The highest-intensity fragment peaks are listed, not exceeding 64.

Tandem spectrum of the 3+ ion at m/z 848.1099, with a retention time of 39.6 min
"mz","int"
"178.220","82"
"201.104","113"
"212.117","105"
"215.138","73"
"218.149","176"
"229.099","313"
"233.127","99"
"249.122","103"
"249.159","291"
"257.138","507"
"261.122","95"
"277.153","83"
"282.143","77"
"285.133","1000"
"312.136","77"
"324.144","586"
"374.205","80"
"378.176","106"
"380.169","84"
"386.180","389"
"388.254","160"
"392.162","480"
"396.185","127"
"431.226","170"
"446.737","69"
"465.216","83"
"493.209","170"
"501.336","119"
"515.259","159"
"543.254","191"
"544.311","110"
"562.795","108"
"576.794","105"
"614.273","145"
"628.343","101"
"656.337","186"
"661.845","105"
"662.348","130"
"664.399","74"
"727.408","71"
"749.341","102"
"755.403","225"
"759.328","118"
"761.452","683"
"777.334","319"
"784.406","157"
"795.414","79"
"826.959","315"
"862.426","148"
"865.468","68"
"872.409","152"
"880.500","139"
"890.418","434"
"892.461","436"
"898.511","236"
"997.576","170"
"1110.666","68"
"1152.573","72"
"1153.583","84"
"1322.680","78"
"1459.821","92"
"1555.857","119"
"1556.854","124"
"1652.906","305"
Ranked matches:
1. HFTPMYIPPSNFLVHPYLGIAK (prob. 0.99)
Modifications: none; Molecular formula: C124H180N28O28S; Calculated mass: 2541.3243 Da; Precursor mass error: -6.4 ppm; Bond coverage: 14 of 21; From protein: NUDIX hydrolase (Fjoh_2393, A5FH97); Position in protein: 118-139; Taxon: Flavobacterium johnsoniae; Observed mass: 2541.308 Da; Order taken from the database: H1-F2, P4-M5, P9-F12, G19-I20, A21-K22
Fragment matches: int(PM-CO) at 201.10, y2 at 218.15, int(PM) at 229.10, int(PY-CO) at 233.13, int(FT) at 249.12, int(YI-CO) at 249.16, a2 at 257.14, int(PY) at 261.12, int(YI) at 277.15, int(PPS) at 282.14, b2 at 285.13, int(YIP) at 374.21, b6-H2O^2 at 380.17, b3 at 386.18, y4 at 388.25, int(PMY) at 392.16, int(PPSN) at 396.19, int(PYLG) at 431.23, int(TPMY) at 493.21, y5 at 501.34, int(PPSNF) at 543.25, int(PYLGI) at 544.31, b5 at 614.27, int(PPSNFL) at 656.34, y6 at 664.40, a6 at 749.34, b6-H2O at 759.33, y7 at 761.45, b6 at 777.33, y15^2 at 826.96, a7 at 862.43, b7-H2O at 872.41, b7 at 890.42, y8 at 898.51, y9 at 997.58, y10 at 1110.67, y14 at 1555.86, y14 13C at 1556.85, y15 at 1652.91

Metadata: organism=Flavobacterium johnsoniae UW101. Sample conditions: strain: UW101; material: soluble fraction; extract: SDS-PAGE gel bands, trypsin digest. Proteins were cut into peptides with trypsin. Instrument of acquisition: Orbitrap Fusion Lumos.